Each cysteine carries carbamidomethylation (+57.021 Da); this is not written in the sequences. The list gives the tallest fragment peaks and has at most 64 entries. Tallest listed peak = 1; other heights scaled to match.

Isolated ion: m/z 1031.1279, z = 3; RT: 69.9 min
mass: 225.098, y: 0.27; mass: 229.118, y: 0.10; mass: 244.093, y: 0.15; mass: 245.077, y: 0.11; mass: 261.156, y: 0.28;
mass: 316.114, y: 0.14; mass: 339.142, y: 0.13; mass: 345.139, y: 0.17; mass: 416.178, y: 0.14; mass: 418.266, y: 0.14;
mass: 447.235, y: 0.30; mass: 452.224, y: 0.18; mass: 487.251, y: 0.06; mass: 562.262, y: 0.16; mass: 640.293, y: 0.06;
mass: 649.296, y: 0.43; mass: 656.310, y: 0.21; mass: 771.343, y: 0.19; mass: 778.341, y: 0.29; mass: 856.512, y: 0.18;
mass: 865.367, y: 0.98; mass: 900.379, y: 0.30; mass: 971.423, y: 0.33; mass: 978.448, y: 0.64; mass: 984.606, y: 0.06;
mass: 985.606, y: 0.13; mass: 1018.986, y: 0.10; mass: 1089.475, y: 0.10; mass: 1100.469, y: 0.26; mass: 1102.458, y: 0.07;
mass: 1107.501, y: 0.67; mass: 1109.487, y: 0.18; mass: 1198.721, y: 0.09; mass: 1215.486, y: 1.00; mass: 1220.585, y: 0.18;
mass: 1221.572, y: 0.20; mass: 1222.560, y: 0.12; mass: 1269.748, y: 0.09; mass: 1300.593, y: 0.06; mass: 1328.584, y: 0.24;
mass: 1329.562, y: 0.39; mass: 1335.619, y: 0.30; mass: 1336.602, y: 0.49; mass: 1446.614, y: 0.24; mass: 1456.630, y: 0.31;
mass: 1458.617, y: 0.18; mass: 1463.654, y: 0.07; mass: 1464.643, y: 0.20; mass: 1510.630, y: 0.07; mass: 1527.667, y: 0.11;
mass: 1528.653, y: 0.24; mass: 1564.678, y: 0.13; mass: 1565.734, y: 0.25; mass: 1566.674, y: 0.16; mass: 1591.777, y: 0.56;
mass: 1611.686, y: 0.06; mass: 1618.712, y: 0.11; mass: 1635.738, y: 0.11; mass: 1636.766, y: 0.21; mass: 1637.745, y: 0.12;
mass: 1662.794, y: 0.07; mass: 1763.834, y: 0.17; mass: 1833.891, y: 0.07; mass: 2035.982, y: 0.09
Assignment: SHNLGFDEAEDLQATQDIELSESDWNK
Estimated confidence: very high
Other possibilities: none
Modified residues: none; Formula: C131H195N35O52; Error: -2.3 ppm; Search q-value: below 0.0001; Protein's organism: Sordaria macrospora; Residues whose order the peaks leave open: S1-H2, G5-F6, N26-K27
Ions assigned: 225.098: b2, 229.118: internal-DL, 244.093: internal-QD, 245.077: internal-DE, 261.156: y2, 316.114: internal-DEA, 339.142: b3, 345.139: internal-TQD, 416.178: internal-ATQD, 447.235: y3, 452.224: b4, 562.262: y4, 649.296: y5, 656.310: b6, 771.343: b7, 778.341: y6, 865.367: y7, 900.379: b8, 971.423: b9, 978.448: y8, 1089.475: y9-18, 1100.469: b10, 1107.501: y9, 1215.486: b11, 1220.585: y10, 1328.584: b12, 1335.619: y11, 1446.614: y12-17, 1456.630: b13, 1463.654: y12, 1464.643: b26-17^2, 1510.630: b14-17, 1527.667: b14, 1611.686: b15-17, 1618.712: y14-17, 1635.738: y14, 1763.834: y15

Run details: The sample analysed here came from Sordaria macrospora. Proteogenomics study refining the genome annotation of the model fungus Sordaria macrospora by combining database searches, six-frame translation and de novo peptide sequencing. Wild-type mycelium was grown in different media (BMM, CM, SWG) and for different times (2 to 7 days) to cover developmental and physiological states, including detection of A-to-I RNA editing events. Sample details: strain: R19027 (wild type); genotype: wild type; genome: PRJNA391581; material: mycelium; time: 7 days; medium: BMM liquid medium; method: trypsin digestion, pH 8. Cleaved with trypsin.